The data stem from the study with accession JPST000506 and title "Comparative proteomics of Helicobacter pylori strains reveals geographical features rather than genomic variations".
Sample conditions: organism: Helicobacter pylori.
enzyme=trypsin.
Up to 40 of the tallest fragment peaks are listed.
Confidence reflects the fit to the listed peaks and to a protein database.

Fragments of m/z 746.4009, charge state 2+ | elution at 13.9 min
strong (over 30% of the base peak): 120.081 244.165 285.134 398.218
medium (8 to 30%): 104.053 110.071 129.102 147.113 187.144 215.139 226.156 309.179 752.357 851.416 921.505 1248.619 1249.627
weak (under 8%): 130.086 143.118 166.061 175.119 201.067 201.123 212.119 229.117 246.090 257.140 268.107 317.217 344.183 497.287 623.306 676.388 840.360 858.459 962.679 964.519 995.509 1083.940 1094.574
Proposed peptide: FHIVHGDTLLDPK
Estimated confidence: 0.99
Other possibilities: nothing close
Modifications: none
Elemental formula: C69H106N18O19
Calculated mass: 1490.7882 Da
Intensity explained: 67%
Bond coverage: 6 of 12
From protein: site-specific DNA-methyltransferase (adenine-specific) (hsdM_2, A0A238GVT7)
Residues: 285-297
Order not fixed by the main ion series: F1-H2, G6-D11
Peak identities: 110.071: imm. H | 120.081: imm. F | 129.102: y1-18 | 130.086: y1-17 | 147.113: y1 | 187.144: TL-28 internal | 201.123: LD-28 internal | 215.139: TL internal | 226.156: y2-18 | 229.117: LD internal | 244.165: y2 | 257.140: a2 | 285.134: b2 | 398.218: b3 | 497.287: b4 | 858.459: y8 | 995.509: y9 | 1094.574: y10